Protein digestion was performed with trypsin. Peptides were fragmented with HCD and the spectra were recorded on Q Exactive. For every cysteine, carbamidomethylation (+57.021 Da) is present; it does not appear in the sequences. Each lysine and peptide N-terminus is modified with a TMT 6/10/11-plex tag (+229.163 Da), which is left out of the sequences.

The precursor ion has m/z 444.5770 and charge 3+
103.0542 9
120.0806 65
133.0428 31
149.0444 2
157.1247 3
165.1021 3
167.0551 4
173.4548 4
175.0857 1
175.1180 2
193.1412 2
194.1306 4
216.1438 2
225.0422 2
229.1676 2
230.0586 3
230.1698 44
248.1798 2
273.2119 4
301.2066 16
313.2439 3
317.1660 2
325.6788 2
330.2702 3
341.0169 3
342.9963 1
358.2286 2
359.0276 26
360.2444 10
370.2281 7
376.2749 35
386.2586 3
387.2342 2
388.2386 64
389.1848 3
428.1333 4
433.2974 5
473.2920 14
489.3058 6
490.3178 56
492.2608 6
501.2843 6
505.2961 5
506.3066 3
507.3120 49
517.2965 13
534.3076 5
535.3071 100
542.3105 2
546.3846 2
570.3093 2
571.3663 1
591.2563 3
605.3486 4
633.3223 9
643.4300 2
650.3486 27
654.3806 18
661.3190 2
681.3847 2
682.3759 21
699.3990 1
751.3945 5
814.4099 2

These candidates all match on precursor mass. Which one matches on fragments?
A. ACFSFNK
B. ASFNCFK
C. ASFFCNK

Which one? C, ASFFCNK. b and y ion matches: 3 for A, 4 for B and 8 for C.

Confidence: almost certain
Peaks accounted for: {"b3": 535.31, "F immonium": 120.08, "b2": 388.24, "y2": 490.32, "a3": 507.31, "cleaved tag": 230.17, "y1": 376.27, "C(cam) immonium": 133.04, "y3": 650.35, "b4": 682.38, "a4": 654.38, "b1": 301.21, "y2-NH3": 473.29, "b3-H2O": 517.30, "a2": 360.24, "y3-NH3": 633.32, "b2-H2O": 370.23, "a1": 273.21, "y3-NH3++": 317.17, "y3++": 325.68}